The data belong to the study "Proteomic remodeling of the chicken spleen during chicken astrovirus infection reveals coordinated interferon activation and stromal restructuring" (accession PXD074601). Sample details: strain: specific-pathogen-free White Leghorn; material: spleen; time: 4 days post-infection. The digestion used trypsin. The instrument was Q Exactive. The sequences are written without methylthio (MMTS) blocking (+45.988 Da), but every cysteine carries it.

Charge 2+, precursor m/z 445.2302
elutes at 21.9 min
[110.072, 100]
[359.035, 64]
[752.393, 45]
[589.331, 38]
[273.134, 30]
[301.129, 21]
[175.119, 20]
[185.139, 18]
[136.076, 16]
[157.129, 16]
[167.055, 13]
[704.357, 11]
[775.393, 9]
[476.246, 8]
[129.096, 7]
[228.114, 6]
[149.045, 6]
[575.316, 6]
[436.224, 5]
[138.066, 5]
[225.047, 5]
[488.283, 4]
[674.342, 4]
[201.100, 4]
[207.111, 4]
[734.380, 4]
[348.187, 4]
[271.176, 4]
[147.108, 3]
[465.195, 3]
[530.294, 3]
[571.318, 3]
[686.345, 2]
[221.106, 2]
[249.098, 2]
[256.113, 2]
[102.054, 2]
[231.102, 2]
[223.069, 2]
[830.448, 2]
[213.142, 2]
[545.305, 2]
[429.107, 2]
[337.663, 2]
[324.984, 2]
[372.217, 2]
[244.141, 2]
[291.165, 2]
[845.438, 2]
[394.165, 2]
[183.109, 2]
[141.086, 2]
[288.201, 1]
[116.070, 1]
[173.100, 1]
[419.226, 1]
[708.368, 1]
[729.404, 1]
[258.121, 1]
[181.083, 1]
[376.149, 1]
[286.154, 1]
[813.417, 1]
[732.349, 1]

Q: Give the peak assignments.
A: Imm-E = 102.054; Imm-H = 110.072; Imm-Y = 136.076; y1 = 175.119; y2-17 = 271.176; a2 = 273.134; y2 = 288.201; b2 = 301.129; prec-18^2 = 436.224; internal YTEA = 465.195; y4 = 488.283; y5-18 = 571.318; y5 = 589.331; y6-18 = 734.380; y6 = 752.393

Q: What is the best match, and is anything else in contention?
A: HYTEAIR
Confidence in the match: 99%
Next best: n/a

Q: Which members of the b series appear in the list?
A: b2.

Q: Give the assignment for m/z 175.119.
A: Ion: y1. m/z: 175.119. Corresponds to the last residue (R), charge 1+.

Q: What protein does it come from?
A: Stress-induced-phosphoprotein 1 (STIP1, A0A8V0X7X7), residues 380 to 386.